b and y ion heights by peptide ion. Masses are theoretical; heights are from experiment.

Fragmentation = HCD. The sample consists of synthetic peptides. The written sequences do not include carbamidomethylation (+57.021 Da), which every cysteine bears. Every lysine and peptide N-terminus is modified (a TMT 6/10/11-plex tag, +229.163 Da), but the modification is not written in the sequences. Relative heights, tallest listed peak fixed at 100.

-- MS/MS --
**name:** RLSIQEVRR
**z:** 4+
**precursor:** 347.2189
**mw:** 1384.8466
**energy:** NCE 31
| m/z | Relative intensity | label |
| ----- | ----- | ----- |
| 166.114 | 1 | y2^2 |
| 175.119 | 49 | y1 |
| 193.639 | 13 | b1^2 |
| 215.648 | 100 | y3^2 |
| 250.181 | 3 | b2^2 |
| 280.169 | 2 | y4^2 |
| 293.697 | 21 | b3^2 |
| 331.220 | 2 | y2 |
| 344.198 | 25 | y5^2 |
| 350.239 | 18 | b4^2 |
| 386.271 | 1 | b1 |
| 400.741 | 16 | y6^2 |
| 404.586 | 6 | b8^3 |
| 414.269 | 42 | b5^2 |
| 444.257 | 33 | y7^2 |
| 478.790 | 36 | b6^2 |
| 500.799 | 11 | y8^2 |
| 528.324 | 3 | b7^2 |
| 559.331 | 2 | y4 |
| 586.387 | 5 | b3 |
| 687.390 | 3 | y5 |
| 699.471 | 6 | b4 |
| 827.530 | 7 | b5 |
| 956.573 | 2 | b6 |

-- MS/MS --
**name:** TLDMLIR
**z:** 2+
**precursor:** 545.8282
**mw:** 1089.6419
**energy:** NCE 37
| m/z | Relative intensity | label |
| ----- | ----- | ----- |
| 175.119 | 99 | y1 |
| 288.203 | 7 | y2 |
| 331.218 | 15 | b1 |
| 401.287 | 4 | y3 |
| 444.302 | 8 | b2 |
| 532.328 | 82 | y4 |
| 559.329 | 100 | b3 |
| 647.354 | 7 | y5 |
| 690.369 | 54 | b4 |
| 760.439 | 8 | y6 |
| 803.453 | 41 | b5 |
| 916.538 | 9 | b6 |

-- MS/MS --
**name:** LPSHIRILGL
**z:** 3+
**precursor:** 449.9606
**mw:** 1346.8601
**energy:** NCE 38
| m/z | Relative intensity | label |
| ----- | ----- | ----- |
| 132.102 | 31 | y1 |
| 189.123 | 17 | y2 |
| 302.207 | 2 | y3 |
| 332.703 | 21 | b4^2 |
| 343.254 | 100 | b1 |
| 389.245 | 5 | b5^2 |
| 411.271 | 10 | y7^2 |
| 440.307 | 8 | b2 |
| 467.295 | 77 | b6^2 |
| 503.314 | 4 | y9^2 |
| 523.837 | 14 | b7^2 |
| 527.339 | 52 | b3 |
| 571.393 | 31 | y5 |
| 580.379 | 7 | b8^2 |
| 608.890 | 13 | b9^2 |
| 664.398 | 7 | b4 |
| 684.477 | 35 | y6 |
| 777.482 | 3 | b5 |
| 821.536 | 6 | y7 |
| 908.568 | 3 | y8 |
| 1005.620 | 1 | y9 |

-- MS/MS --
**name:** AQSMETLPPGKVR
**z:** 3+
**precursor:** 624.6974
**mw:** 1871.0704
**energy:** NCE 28
| m/z | Relative intensity | label |
| ----- | ----- | ----- |
| 175.119 | 19 | y1 |
| 274.187 | 1 | y2 |
| 301.207 | 12 | b1 |
| 344.737 | 3 | y4^2 |
| 393.263 | 7 | y5^2 |
| 429.266 | 14 | b2 |
| 441.790 | 80 | y6^2 |
| 498.332 | 4 | y7^2 |
| 516.298 | 27 | b3 |
| 548.856 | 9 | y8^2 |
| 647.338 | 27 | b4 |
| 678.897 | 2 | y10^2 |
| 688.467 | 4 | y4 |
| 722.413 | 4 | y11^2 |
| 776.381 | 52 | b5 |
| 785.519 | 40 | y5 |
| 799.952 | 4 | b11^2 |
| 877.429 | 58 | b6 |
| 882.572 | 100 | y6 |
| 990.513 | 23 | b7 |
| 995.656 | 8 | y7 |
| 1096.704 | 8 | y8 |
| 1225.747 | 5 | y9 |
| 1356.787 | 3 | y10 |
| 1443.819 | 4 | y11 |

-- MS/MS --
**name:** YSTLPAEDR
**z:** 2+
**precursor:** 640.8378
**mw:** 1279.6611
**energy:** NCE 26
| m/z | Relative intensity | label |
| ----- | ----- | ----- |
| 175.119 | 91 | y1 |
| 290.146 | 91 | y2 |
| 393.234 | 27 | b1 |
| 480.266 | 9 | b2 |
| 581.313 | 9 | b3 |
| 587.278 | 18 | y5 |
| 694.397 | 64 | b4 |
| 801.410 | 9 | y7 |
| 862.487 | 9 | b6 |
| 888.442 | 27 | y8 |
| 991.530 | 100 | b7 |
| 1106.557 | 91 | b8 |

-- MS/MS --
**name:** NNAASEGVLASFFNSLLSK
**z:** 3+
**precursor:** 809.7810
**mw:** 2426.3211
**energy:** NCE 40
| m/z | Relative intensity | label |
| ----- | ----- | ----- |
| 376.276 | 67 | y1 |
| 458.256 | 12 | b2 |
| 463.308 | 86 | y2 |
| 529.293 | 19 | b3 |
| 576.392 | 55 | y3 |
| 600.330 | 42 | b4 |
| 687.362 | 13 | b5 |
| 689.476 | 24 | y4 |
| 776.508 | 18 | y5 |
| 816.405 | 18 | b6 |
| 873.426 | 100 | b7 |
| 890.551 | 19 | y6 |
| 972.495 | 71 | b8 |
| 1037.619 | 12 | y7 |
| 1085.579 | 20 | b9 |
| 1156.616 | 11 | b10 |

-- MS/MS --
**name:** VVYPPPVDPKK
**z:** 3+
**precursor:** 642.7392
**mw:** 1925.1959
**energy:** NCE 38
| m/z | Relative intensity | label |
| ----- | ----- | ----- |
| 329.239 | 22 | b1 |
| 376.276 | 8 | y1 |
| 415.797 | 100 | y3^2 |
| 428.307 | 31 | b2 |
| 473.310 | 3 | y4^2 |
| 571.371 | 5 | y6^2 |
| 591.370 | 37 | b3 |
| 619.897 | 14 | y7^2 |
| 668.424 | 14 | y8^2 |
| 688.423 | 2 | b4 |
| 749.955 | 1 | y9^2 |
| 830.586 | 12 | y3 |
| 945.613 | 2 | y4 |
| 1096.624 | 3 | b8 |
| 1141.734 | 2 | y6 |
| 1238.787 | 2 | y7 |